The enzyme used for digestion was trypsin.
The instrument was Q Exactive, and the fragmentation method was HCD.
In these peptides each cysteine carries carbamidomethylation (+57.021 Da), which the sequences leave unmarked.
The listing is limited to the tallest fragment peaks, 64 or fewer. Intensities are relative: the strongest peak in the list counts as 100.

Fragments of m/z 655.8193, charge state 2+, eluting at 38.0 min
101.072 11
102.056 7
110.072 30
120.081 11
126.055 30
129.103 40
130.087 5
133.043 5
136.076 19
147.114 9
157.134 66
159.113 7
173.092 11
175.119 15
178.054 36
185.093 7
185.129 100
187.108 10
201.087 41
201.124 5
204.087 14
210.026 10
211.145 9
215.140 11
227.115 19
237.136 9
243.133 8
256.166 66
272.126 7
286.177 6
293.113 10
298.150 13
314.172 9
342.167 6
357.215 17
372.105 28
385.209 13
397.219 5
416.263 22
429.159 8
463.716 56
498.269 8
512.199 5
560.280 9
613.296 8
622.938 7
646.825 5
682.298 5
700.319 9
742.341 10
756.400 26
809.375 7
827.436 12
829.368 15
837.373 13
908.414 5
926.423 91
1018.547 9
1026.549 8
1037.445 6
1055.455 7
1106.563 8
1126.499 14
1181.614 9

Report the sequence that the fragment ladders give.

Charge 2+ and m/z 655.8193 put the neutral mass of the precursor at 1309.624 Da.

y ladder, starting at 19.018 for water plus a proton, read from the C-terminus:
y2 227.115: +208.097 = a gap, perhaps A + H
y3 298.150: +71.035 = A
y4 397.219: +99.069 = V
y5 498.269: +101.050 = T
y6 613.296: +115.027 = D
y7 742.341: +129.045 = E
y8 829.368: +87.027 = S
y9 926.423: +97.055 = P
y10 1055.455: +129.032 = E
y11 1126.499: +71.044 = A
Delta (MH+ - last y): 184.13 = a gap, perhaps A + L/I

From a start of one proton (1.007), the b ions read from the N-terminal end:
b2 185.129: +184.122 = a gap, perhaps A + L/I
b3 256.166: +71.037 = A
b4 385.209: +129.043 = E

From these steps alone: {184.122}AEPSEDTVA{208.097}.

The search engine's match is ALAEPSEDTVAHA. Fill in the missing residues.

184.122: AL, 184.121 by calculation
208.097: HA, 208.096 by calculation
Calculated mass 1309.615 Da; observed 1309.624 Da.

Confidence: 99%
Peak assignments:
m/z 185.129: b2
m/z 926.423: y9
m/z 157.134: a2
m/z 256.166: b3
m/z 463.716: y9^2
m/z 201.087: internal AE
m/z 110.072: imm. H
m/z 227.115: y2
m/z 357.215: a4
m/z 829.368: y8
m/z 1126.499: y11
m/z 298.150: y3
m/z 385.209: b4
m/z 173.092: internal AE-28
m/z 742.341: y7
m/z 314.172: internal LAE
m/z 613.296: y6
m/z 498.269: y5
m/z 185.093: internal PS
m/z 1055.455: y10
m/z 102.056: imm. E
m/z 1037.445: y10-18
m/z 397.219: y4
m/z 201.124: internal TV
m/z 908.414: y9-18